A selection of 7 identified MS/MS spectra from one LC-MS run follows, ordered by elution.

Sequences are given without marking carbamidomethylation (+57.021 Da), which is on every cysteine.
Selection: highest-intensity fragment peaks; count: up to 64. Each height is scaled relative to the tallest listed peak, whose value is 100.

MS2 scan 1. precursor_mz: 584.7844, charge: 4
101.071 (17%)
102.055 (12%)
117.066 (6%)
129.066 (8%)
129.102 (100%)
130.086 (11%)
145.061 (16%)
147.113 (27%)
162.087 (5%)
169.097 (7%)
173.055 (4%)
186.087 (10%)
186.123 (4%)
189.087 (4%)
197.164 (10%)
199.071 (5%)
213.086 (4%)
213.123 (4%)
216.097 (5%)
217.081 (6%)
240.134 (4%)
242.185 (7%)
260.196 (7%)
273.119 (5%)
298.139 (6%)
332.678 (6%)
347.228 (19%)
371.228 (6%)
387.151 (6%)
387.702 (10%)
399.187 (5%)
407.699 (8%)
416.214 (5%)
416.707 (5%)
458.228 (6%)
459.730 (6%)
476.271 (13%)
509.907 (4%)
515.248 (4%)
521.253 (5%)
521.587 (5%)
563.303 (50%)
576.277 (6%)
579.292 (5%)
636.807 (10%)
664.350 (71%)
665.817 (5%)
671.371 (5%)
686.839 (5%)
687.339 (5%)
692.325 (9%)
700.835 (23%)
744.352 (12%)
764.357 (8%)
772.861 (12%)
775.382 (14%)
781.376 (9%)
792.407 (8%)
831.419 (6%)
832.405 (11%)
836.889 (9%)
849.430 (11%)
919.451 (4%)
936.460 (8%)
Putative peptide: KIEGKDEKNDN[Deamidated]GASGQTSESIK
Match probability: 95%
From protein: SAFB-like transcription modulator (SLTM, Q9NWH9)
Peak annotations: 129.102 is y(1)-H2O | 664.350 is y(6) | 563.303 is y(5) | 147.113 is y(1) | 700.835 is b(13)(2+) | 347.228 is y(3) | 101.071 is imm Q | 145.061 is internal-SG | 775.382 is y(7)-NH3 | 476.271 is y(4) | 744.352 is b(14)(2+) | 772.861 is b(15)(2+) | 102.055 is imm E | 130.086 is y(1)-NH3 | 849.430 is y(8) | 832.405 is y(8)-NH3 | 387.702 is y(7)-H2O(2+) | 186.087 is internal-GQ | 636.807 is b(11)(2+) | 692.325 is b(13)-NH3(2+) | 836.889 is b(16)(2+) | 792.407 is y(7) | 936.460 is y(9) | 129.066 is internal-GA | 242.185 is b(2) | 260.196 is y(2) | 371.228 is b(3) | 117.066 is internal-SG-CO | 831.419 is y(8)-H2O | 217.081 is internal-SE | 332.678 is y(6)(2+) | 459.730 is y(9)-H2O(2+) | 416.214 is y(8)-H2O(2+) | 273.119 is internal-SGQ | 199.071 is internal-SE-H2O | 671.371 is b(6) | 416.707 is y(8)-NH3(2+) | 216.097 is internal-GAS | 579.292 is b(10)(2+) | 186.123 is internal-GK | 189.087 is internal-TS | 173.055 is internal-N[Deamidated]G

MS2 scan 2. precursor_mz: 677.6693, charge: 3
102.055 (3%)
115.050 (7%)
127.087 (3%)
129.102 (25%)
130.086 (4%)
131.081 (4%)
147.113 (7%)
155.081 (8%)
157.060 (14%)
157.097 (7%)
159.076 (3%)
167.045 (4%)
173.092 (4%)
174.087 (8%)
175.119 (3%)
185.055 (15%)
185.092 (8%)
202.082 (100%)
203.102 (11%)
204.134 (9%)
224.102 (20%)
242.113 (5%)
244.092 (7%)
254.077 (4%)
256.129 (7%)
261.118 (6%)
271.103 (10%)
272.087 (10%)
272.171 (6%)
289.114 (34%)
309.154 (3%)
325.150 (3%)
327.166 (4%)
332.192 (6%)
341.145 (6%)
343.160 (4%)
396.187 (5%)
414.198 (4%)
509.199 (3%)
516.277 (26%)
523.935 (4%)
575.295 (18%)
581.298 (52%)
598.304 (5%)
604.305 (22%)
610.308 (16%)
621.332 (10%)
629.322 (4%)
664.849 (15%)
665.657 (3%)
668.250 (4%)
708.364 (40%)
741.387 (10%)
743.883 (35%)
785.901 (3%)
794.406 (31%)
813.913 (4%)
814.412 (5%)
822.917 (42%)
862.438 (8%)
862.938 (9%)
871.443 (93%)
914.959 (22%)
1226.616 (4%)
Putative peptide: SNSPGTASSGSSRLPQPSGAGK picked at isotope +1
Match probability: 90%
From protein: Zinc finger C2HC domain-containing protein 1A (ZC2HC1A, Q96GY0)
Peak annotations: 202.082 is b(2) | 871.443 is y(19)(2+) | 581.298 is y(19)(3+) | 822.917 is y(18)(2+) | 708.364 is y(15)(2+) | 743.883 is y(16)(2+) | 289.114 is b(3) | 794.406 is y(17)(2+) | 516.277 is y(6) | 129.102 is y(1)-H2O | 914.959 is y(20)(2+) | 224.102 is internal-SPG-H2O | 610.308 is y(20)(3+) | 664.849 is y(14)(2+) | 185.055 is b(2)-NH3 | 621.332 is y(13)(2+) | 741.387 is y(8) | 271.103 is b(3)-H2O | 272.087 is b(3)-NH3 | 862.938 is y(19)-H2O(2+) M+1 | 204.134 is y(2) | 185.092 is internal-SP | 155.081 is internal-PG | 862.438 is y(19)-H2O(2+) | 174.087 is a(2) | 157.097 is internal-SP-CO | 256.129 is internal-PGT | 147.113 is y(1) | 332.192 is y(4) | 261.118 is a(3) | 814.412 is y(18)-H2O(2+) M+1 | 242.113 is internal-SPG | 327.166 is internal-PGTA | 131.081 is internal-GT-CO | 414.198 is internal-PGTAS | 813.913 is y(18)-H2O(2+) | 343.160 is internal-SPGT | 173.092 is internal-TA | 130.086 is y(1)-NH3 | 159.076 is internal-GT | 127.087 is internal-PG-CO

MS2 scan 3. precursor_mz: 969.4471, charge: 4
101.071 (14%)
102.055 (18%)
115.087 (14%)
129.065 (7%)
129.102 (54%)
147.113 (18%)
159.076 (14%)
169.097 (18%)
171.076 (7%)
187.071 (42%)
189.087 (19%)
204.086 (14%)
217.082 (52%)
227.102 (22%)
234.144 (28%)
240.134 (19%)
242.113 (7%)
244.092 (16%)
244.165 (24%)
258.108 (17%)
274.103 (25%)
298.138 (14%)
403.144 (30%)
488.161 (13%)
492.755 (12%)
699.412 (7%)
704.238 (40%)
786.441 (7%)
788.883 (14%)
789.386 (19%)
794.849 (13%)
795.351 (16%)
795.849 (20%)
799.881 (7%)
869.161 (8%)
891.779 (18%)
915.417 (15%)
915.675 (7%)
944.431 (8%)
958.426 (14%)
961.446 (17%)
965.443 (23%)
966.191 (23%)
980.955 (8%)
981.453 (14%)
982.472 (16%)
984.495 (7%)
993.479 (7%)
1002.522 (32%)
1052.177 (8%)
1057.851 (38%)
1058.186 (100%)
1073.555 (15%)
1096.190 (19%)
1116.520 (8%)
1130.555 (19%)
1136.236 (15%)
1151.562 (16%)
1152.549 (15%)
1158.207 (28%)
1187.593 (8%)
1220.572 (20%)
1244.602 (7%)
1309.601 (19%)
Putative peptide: TDGEGEDPECLGEGKMENPKGESLKNAGGGGLENALSK
Match probability: 90%
From protein: Immunity-related GTPase family Q protein (IRGQ, Q8WZA9)
Peak annotations: 1058.186 is y(31)(3+) M+1 | 129.102 is y(1)-H2O | 217.082 is b(2) | 704.238 is b(7) | 1057.851 is y(31)(3+) | 1002.522 is y(11) | 403.144 is b(4) | 234.144 is y(2) | 1158.207 is y(34)(3+) | 274.103 is b(3) | 189.087 is a(2) | 1096.190 is y(32)(3+) | 102.055 is imm E | 147.113 is y(1) | 244.092 is internal-GEG | 1073.555 is y(12) | 958.426 is b(27)(3+) | 492.755 is y(11)-H2O(2+) | 1187.593 is y(13)

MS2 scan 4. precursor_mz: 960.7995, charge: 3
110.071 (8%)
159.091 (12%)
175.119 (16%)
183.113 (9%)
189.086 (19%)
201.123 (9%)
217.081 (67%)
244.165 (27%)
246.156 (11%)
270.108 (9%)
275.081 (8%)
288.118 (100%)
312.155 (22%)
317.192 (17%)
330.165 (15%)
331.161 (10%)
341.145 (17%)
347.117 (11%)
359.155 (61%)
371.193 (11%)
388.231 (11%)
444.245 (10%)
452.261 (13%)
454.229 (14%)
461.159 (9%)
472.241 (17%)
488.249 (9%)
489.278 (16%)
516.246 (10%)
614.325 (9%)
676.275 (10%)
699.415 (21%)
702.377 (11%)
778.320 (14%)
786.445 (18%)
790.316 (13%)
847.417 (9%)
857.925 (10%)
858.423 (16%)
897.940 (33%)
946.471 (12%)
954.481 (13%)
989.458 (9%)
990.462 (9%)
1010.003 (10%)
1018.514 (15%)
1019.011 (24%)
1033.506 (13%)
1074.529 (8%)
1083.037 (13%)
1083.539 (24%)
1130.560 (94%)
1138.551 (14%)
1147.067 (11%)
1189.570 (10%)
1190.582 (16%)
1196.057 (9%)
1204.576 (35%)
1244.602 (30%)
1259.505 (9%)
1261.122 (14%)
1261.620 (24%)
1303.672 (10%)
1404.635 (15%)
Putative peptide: SEAALDQEQITAAYSVEHNQLEAHPK picked at isotope +1
Match probability: 90%
From protein: Protein PRRC2C (PRRC2C, Q9Y520)
Peak annotations: 288.118 is b(3) | 217.081 is b(2) | 359.155 is b(4) | 1204.576 is y(21)(2+) | 897.940 is y(16)(2+) | 244.165 is y(2) | 1261.620 is y(22)(2+) M+1 | 1019.011 is y(18)(2+) M+1 | 1083.539 is y(19)(2+) M+1 | 189.086 is a(2) | 472.241 is b(5) | 341.145 is b(4)-H2O | 1018.514 is y(18)(2+) | 1261.122 is y(22)(2+) | 1138.551 is y(20)-NH3(2+) | 454.229 is b(5)-H2O | 954.481 is y(17)(2+) | 1083.037 is y(19)(2+) | 452.261 is y(4) | 371.193 is internal-EQI | 1147.067 is y(20)(2+) | 1010.003 is y(18)-NH3(2+) | 331.161 is a(4) | 444.245 is a(5) | 1196.057 is y(21)-NH3(2+) | 847.417 is y(15)(2+) | 270.108 is b(3)-H2O | 110.071 is imm H | 1074.529 is y(19)-NH3(2+)

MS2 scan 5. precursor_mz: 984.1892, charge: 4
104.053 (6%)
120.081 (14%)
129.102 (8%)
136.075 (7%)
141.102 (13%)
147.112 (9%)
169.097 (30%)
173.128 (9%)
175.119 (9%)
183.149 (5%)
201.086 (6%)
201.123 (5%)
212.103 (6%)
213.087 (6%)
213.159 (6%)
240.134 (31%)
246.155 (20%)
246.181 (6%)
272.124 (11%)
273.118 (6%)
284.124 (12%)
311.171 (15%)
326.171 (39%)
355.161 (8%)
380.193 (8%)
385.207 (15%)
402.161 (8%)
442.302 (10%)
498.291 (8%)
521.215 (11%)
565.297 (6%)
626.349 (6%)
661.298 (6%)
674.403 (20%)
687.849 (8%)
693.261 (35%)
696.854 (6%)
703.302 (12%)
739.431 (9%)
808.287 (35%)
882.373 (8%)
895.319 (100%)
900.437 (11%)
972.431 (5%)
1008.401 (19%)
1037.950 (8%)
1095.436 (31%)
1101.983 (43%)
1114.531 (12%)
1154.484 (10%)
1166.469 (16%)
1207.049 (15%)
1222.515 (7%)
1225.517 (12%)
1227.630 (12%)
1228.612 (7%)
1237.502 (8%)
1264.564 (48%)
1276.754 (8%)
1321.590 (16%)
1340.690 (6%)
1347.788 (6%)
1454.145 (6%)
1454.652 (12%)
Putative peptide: [Carbamyl]-MMEEIDRFQVPTAHSEMQPLDPAAASISDGDCDAR
Match probability: 90%
From protein: Protein FAM219A (FAM219A, Q8IW50)
Peak annotations: 895.319 is y(8) | 326.171 is internal-PLD | 693.261 is y(6) | 808.287 is y(7) | 1095.436 is y(10) | 240.134 is internal-PAA | 246.155 is y(2) | 1008.401 is y(9) | 1166.469 is y(11) | 311.171 is internal-PAAA | 120.081 is imm F | 284.124 is internal-DPA | 703.302 is y(14)(2+) | 1454.652 is b(26)-H2O(2+) | 521.215 is y(4) | 175.119 is y(1) | 355.161 is internal-DPAA | 1237.502 is y(12) | 104.053 is imm M | 565.297 is internal-PLDPAA

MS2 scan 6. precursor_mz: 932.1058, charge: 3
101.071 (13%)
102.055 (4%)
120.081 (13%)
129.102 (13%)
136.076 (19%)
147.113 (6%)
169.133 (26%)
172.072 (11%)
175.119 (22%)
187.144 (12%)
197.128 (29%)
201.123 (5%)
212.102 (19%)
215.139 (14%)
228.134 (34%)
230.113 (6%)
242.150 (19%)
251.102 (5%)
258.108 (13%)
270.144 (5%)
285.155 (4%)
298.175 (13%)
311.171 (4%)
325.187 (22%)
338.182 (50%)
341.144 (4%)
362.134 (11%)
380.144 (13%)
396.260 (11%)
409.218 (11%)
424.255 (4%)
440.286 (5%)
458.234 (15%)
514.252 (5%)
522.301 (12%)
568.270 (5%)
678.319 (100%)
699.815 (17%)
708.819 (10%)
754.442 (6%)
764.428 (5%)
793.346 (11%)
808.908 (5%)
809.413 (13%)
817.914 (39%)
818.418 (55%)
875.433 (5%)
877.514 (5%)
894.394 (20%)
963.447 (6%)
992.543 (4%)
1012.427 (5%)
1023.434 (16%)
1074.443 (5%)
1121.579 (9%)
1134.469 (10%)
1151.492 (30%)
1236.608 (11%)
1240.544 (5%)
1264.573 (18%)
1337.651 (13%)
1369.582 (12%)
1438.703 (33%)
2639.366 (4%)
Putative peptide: GNLGMNCQQALQTLIQETDPGADYR picked at isotope +1
Match probability: 90%
From protein: Golgi apparatus protein 1 (GLG1, Q92896)
Peak annotations: 678.319 is y(6) | 338.182 is y(2) | 1151.492 is y(10) | 175.119 is y(1) | 894.394 is y(8) | 136.076 is imm Y | 1264.573 is y(11) | 1023.434 is y(9) | 101.071 is imm Q | 793.346 is y(7) | 172.072 is b(2) | 1134.469 is y(10)-NH3 | 1074.443 is b(10) | 102.055 is imm E | 341.144 is internal-DPGA | 285.155 is b(3)

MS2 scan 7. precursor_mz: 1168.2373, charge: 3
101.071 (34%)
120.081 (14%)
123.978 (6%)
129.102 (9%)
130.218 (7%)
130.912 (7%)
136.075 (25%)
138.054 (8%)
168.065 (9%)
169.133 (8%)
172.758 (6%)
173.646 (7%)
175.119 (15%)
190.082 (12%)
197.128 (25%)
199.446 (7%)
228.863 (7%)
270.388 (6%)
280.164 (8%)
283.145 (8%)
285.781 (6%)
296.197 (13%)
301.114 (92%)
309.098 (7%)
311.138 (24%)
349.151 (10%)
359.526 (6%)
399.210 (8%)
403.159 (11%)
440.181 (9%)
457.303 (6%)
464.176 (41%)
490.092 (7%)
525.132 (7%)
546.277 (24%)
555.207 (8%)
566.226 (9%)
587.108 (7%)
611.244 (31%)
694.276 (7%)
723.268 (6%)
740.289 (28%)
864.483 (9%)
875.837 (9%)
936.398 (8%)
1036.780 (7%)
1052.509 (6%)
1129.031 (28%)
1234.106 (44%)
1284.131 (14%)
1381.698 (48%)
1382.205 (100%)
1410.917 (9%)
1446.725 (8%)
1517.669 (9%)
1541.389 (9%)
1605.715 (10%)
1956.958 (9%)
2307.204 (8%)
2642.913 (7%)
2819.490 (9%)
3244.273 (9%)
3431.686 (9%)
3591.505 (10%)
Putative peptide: DGQYFEPVVPLPDLVEVSSGEENEQVVFSHR picked at isotope +1
Match probability: 90%
Peak annotations: 1382.205 is y(25)(2+) M+1 | 301.114 is b(3) | 1381.698 is y(25)(2+) | 1234.106 is y(22)(2+) | 464.176 is b(4) | 101.071 is imm Q | 611.244 is b(5) | 740.289 is b(6) | 1129.031 is y(20)(2+) | 136.075 is imm Y | 197.128 is internal-PV | 311.138 is internal-YF | 546.277 is y(4) | 175.119 is y(1) | 120.081 is imm F | 296.197 is internal-PVV | 349.151 is internal-GQY | 440.181 is internal-YFE | 936.398 is b(8) | 399.210 is y(3) | 169.133 is internal-PV-CO | 283.145 is internal-YF-CO

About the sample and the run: The sample material stems from Homo sapiens. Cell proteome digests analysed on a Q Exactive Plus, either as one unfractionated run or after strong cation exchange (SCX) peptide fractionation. Sample details: method: strong cation exchange fractionation; extract: strong cation exchange peptide fraction; fraction: SCX fraction 4. The proteins were cleaved with trypsin. The fragments were produced by HCD.